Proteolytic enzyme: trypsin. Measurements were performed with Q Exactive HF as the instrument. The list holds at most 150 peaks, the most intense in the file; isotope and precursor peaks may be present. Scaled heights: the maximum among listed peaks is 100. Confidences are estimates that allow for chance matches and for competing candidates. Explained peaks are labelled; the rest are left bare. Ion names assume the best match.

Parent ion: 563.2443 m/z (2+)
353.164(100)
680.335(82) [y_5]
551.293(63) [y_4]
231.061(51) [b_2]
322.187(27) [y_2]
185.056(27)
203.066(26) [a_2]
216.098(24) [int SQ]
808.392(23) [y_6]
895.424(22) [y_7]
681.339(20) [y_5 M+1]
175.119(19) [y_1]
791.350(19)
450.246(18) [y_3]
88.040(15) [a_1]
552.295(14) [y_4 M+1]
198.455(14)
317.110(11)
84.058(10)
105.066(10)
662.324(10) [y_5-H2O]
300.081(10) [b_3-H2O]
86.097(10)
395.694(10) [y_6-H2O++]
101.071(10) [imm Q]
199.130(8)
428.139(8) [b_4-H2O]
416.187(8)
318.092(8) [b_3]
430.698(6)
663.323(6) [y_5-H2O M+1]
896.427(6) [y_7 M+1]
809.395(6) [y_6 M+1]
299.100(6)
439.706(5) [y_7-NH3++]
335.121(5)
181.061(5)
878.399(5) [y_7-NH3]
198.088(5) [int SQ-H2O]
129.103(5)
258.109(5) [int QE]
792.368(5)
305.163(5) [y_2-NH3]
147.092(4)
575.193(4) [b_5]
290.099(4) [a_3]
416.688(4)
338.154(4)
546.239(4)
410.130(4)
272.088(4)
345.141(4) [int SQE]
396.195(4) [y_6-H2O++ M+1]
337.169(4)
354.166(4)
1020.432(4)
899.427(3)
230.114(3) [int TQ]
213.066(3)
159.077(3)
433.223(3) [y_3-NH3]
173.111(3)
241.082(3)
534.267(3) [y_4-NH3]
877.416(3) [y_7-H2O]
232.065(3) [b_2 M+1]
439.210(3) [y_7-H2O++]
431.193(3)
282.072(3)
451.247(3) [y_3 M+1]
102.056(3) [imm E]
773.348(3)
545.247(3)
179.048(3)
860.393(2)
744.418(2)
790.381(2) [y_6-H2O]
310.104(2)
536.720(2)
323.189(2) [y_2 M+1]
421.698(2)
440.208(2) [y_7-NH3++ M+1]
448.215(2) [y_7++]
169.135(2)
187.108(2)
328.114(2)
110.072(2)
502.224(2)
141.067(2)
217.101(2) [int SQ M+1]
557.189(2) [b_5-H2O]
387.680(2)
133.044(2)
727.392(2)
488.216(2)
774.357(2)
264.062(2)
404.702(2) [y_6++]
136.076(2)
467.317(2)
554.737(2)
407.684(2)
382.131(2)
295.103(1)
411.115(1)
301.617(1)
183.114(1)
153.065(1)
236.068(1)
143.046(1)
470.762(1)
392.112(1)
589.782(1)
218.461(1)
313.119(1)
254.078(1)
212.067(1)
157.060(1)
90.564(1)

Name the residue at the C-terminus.
Arginine (R).

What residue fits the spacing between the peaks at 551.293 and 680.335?
For a gap of 129.042, the match is glutamate (E), with residue mass 129.043.

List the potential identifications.
- DDSQETQFR | 0.99